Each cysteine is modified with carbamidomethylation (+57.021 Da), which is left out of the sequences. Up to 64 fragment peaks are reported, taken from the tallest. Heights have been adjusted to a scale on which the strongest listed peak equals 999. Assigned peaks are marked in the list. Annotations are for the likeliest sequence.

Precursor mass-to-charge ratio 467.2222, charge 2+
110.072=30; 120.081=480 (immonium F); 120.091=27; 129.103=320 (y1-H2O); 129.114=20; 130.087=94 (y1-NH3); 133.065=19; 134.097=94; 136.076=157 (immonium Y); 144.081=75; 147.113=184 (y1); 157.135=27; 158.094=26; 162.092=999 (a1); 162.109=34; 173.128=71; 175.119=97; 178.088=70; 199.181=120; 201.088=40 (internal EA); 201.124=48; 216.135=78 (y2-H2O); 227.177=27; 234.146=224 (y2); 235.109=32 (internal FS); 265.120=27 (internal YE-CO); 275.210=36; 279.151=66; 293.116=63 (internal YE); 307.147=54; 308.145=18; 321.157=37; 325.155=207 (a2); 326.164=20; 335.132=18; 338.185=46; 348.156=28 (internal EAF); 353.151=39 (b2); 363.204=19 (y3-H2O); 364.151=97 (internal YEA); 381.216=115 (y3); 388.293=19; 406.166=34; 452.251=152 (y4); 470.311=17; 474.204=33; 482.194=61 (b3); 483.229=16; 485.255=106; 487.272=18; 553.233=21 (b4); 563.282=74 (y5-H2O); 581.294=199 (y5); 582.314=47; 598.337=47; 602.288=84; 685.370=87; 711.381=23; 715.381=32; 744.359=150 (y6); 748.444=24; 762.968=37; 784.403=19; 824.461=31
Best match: [+42.0106]-FYEAFSK (very likely, 90%)
Mods: acetylation on the N-terminus | Molecular formula: C46H60N8O13 | Explained intensity: 69% | Protein match: Heat shock protein HSP 90-beta (HSP90AB1, P08238) | Species: Homo sapiens | Measured neutral mass: 932.430 Da | Residues the ladder does not order: none

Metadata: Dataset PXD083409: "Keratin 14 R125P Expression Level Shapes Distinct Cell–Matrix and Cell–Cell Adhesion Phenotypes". The sample under study is from Homo sapiens. Digestion enzyme: trypsin. Instrument for these spectra: Q Exactive HF.